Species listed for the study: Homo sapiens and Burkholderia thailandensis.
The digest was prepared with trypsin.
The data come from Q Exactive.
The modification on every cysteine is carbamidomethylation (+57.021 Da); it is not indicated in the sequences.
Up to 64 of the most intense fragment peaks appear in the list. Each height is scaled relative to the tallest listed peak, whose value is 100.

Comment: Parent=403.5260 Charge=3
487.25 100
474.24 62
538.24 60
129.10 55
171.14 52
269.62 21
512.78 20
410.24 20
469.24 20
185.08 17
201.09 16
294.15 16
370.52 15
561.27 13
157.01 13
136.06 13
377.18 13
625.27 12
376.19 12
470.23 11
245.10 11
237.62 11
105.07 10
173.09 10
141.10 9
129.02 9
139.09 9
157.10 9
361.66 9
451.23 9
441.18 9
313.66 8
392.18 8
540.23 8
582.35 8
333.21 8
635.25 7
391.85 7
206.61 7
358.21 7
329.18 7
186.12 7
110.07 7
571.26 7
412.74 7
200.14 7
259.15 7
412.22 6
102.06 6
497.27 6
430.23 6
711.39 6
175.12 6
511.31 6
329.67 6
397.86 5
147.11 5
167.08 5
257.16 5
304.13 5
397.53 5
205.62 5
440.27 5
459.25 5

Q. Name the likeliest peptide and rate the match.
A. KAETGPSPM(+15.99)M(+15.99)K
Probability correct: 0.99

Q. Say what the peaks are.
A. 102.06 [immonium E]; 129.10 [y1-H2O]; 147.11 [y1]; 200.14 [b2]; 206.61 [b4-H2O^2]; 237.62 [y4-CH4SO^2]; 269.62 [y4^2]; 294.15 [y2]; 304.13 [y5-H2O^2]; 329.18 [b3]; 329.67 [y6-CH4SO^2]; 361.66 [y6^2]; 377.18 [y3-CH4SO]; 397.53 [precursor-H2O^3]; 397.86 [precursor-H2O^3 isotope]; 412.22 [b4-H2O]; 430.23 [b4]; 441.18 [y3]; 459.25 [a5]; 469.24 [b5-H2O]; 474.24 [y4-CH4SO]; 487.25 [b5]; 538.24 [y4]; 561.27 [y5-CH4SO]; 625.27 [y5]